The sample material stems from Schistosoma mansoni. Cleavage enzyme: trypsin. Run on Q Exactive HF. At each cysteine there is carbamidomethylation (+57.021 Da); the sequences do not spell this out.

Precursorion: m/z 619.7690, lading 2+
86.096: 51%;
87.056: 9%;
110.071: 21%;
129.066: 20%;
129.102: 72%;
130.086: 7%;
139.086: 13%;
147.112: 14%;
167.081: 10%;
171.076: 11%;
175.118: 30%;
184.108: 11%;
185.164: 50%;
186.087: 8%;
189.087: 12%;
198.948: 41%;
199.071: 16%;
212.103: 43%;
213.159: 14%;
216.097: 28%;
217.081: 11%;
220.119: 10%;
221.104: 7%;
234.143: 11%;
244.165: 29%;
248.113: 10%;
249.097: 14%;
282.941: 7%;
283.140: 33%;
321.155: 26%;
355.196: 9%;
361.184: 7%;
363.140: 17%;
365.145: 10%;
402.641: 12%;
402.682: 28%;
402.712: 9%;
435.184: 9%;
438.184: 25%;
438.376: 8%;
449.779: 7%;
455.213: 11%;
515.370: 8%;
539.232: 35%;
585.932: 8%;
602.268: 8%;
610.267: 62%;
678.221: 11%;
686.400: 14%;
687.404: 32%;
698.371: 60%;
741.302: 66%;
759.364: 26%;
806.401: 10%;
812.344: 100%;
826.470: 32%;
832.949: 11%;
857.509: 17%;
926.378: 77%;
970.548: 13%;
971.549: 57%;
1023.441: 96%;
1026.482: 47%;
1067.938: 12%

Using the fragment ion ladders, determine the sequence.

The precursor at m/z 619.7690 with charge 2+ has a neutral mass of 1237.523 Da.

With water plus a proton (19.018) as the starting point, the y ladder from the C-terminus reads:
y1 147.112: +128.094 = K
y3 438.184: +291.072 = maybe C(+57.02) + M; order not shown
y4 539.232: +101.048 = T
y5 610.267: +71.035 = A
y6 741.302: +131.035 = M
y7 812.344: +71.042 = A
y8 926.378: +114.034 = N
y9 1023.441: +97.063 = P
What remains between the final y ion and the whole peptide (MH+)? 215.09 = maybe N + T, or Q + S; order not shown

What the steps support is <215.09>PNAMAT<291.072>K; they leave the rest open.

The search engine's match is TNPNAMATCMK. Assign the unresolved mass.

The gap of 215.09 is TN, calculated 215.091.
The gap of 291.072 is C(cam)M, calculated 291.071.
Its calculated mass is 1237.525 Da, and the precursor gives 1237.523.

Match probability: 99%
Fragment assignments: 147.11 y1, 438.18 y3, 539.23 y4, 610.27 y5, 741.30 y6, 812.34 y7, 926.38 y8, 1023.44 y9, 216.10 b2, 129.10 y1-H2O, 130.09 y1-NH3, 199.07 b2-NH3, 283.14 internal PNA, 87.06 N immonium